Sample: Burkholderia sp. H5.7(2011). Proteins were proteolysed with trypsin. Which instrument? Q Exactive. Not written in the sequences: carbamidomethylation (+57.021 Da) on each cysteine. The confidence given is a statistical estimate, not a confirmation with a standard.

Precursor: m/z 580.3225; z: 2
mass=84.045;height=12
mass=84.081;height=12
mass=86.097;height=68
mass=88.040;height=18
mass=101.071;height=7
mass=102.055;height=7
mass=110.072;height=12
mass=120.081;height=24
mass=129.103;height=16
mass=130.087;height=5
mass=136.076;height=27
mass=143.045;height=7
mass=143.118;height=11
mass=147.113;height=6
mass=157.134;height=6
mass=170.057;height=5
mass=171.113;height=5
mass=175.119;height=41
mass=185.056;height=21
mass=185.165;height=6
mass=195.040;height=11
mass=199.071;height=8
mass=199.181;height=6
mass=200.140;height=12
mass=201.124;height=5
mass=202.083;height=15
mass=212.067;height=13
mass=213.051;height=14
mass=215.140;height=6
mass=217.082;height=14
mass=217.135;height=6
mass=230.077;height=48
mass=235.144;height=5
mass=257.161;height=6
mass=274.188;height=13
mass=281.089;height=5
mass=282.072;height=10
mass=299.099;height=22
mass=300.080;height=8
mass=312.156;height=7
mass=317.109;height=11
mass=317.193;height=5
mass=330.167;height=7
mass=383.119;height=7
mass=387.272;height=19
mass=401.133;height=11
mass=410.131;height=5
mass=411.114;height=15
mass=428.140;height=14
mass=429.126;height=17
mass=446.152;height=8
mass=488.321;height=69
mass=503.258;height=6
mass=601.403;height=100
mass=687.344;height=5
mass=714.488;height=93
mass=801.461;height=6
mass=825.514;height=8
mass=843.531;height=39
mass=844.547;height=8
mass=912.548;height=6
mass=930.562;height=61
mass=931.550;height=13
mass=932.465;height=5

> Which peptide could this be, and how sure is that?
DNSELLTLVR
Estimated confidence: secure, 99%
Runners-up: none found

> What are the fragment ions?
{"y5": 601.403, "y6": 714.488, "y4": 488.321, "imm L/I": 86.097, "y8": 930.562, "b2": 230.077, "y1": 175.119, "y7": 843.531, "b3-H2O": 299.099, "y3": 387.272, "a1": 88.040, "b4-NH3": 429.126, "a2": 202.083, "b4-H2O": 428.140, "b2-NH3": 213.051, "int. SE": 217.082, "b2-H2O": 212.067, "y2": 274.188, "imm E-H2O": 84.045, "b3": 317.109, "b4": 446.152, "int. SE-H2O": 199.071, "b3-NH3": 300.080, "y7-H2O": 825.514, "int. SEL-H2O": 312.156, "imm E": 102.055, "int. SEL": 330.167, "int. LT": 215.140, "y8-H2O": 912.548, "y2-NH3": 257.161}

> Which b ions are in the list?
b2, b3 and b4.

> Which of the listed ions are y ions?
y1, y2, y3, y4, y5, y6, y7 and y8.